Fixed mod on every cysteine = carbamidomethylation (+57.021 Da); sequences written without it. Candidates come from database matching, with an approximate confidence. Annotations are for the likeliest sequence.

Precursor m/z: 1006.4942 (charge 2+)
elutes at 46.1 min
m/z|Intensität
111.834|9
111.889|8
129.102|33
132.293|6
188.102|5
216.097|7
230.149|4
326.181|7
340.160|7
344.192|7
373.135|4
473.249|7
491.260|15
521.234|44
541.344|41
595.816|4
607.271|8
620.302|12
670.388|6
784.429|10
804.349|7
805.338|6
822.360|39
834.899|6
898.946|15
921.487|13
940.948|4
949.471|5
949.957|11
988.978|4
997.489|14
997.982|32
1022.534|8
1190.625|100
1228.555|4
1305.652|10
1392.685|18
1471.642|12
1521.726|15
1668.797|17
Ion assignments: 541.344 = y5; 670.388 = y6 +E; 784.429 = y7 +N; 921.487 = y8 +H; 1022.534 = y9 +T; 1190.625 = y11 +PA; 595.816 = y11²⁺; 1305.652 = y12 +D; 1392.685 = y13 +S; 1521.726 = y14 +E; 1668.797 = y15 +F; 834.899 = y15²⁺; 898.946 = y16²⁺ +K; 949.471 = y17²⁺ +T; 216.097 = b2 +NT; 344.192 = b3 +K; 491.260 = b4 +F; 620.302 = b5 +E; 822.360 = b7 +SD; 1228.555 = b11; 1471.642 = b13 +NE; 940.948 = b17²⁺; 326.181 = b3-H2O; 473.249 = b4-H2O; 804.349 = b7-H2O; 805.338 = b7-NH3; 188.102 = a2; 997.489 = parent-H2O²⁺; 997.982 = parent-NH3²⁺; 230.149 = int(TK)
Peptide: NTKFESDPATHNEPGVRL (confidence 0.99)
Mods: none | Monoisotopic mass: 2010.9759 Da | Share of listed intensity explained: 77% | Protein's organism: Homo sapiens | Measured neutral mass: 2010.974 Da

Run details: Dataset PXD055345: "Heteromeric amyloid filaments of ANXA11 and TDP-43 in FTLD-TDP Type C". Species sampled: Homo sapiens. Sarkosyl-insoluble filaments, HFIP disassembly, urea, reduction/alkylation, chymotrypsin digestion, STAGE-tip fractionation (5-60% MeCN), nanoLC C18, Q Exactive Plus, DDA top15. The enzyme used for digestion was chymotrypsin. Instrument = Q Exactive Plus; fragmentation = HCD.